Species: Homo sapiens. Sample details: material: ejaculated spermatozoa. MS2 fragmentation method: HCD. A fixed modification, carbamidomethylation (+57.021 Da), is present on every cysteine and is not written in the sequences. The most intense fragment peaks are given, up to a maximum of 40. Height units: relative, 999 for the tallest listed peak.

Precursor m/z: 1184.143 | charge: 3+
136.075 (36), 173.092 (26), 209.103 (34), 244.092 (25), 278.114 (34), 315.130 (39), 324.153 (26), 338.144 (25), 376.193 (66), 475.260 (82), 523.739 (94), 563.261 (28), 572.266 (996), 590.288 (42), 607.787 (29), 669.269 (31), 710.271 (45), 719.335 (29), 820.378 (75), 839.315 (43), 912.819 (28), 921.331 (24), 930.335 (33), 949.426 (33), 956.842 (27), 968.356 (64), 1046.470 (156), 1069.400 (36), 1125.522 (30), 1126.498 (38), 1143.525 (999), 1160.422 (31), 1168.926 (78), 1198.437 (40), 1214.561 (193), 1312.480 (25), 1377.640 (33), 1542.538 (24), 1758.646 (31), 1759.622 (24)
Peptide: AHEGEGEEETENN(+0.98)DSETAENYAPPETEDVSNR
Probability: 0.85
Other contenders: AHEGEGEEETEN(+0.98)NDSETAENYAPPETEDVSNR, 0.15
Mods: deamidation on N13
Elemental formula: C141H208N40O68
Matched intensity: 97%
Backbone bonds with an ion: 19 of 31
Observed mass: 3549.407 Da
Order not fixed by the main ion series: A1-H2, G4-E7, N13-D14, S15-T17, A18-Y21, S30-R32
Interpreted peaks, taking the likeliest candidate:
136.075 36 imm(Y)
173.092 26 internal-TA
209.103 34 b_2
244.092 25 internal-EN
278.114 34 internal-NY
315.130 39 internal-AEN
324.153 26 internal-PPE
338.144 25 b_3
376.193 66 y_3
475.260 82 y_4
523.739 94 y_9 2+
563.261 28 y_10-H2O 2+
572.266 996 y_10 2+
590.288 42 y_5
607.787 29 y_11 2+
669.269 31 internal-PPETED
710.271 45 b_7
719.335 29 y_6
820.378 75 y_7
839.315 43 b_8
912.819 28 unassigned
921.331 24 b_17-H2O 2+
930.335 33 b_17 2+
949.426 33 y_8
956.842 27 b_18-H2O 2+
968.356 64 b_9
1046.470 156 y_9
1069.400 36 b_10
1125.522 30 y_10-H2O
1126.498 38 y_10-NH3
1143.525 999 y_10
1160.422 31 b_21-NH3 2+
1168.926 78 b_21 2+
1198.437 40 b_11
1214.561 193 y_11
1312.480 25 b_12
1377.640 33 unassigned
1542.538 24 b_14
1758.646 31 unassigned
1759.622 24 unassigned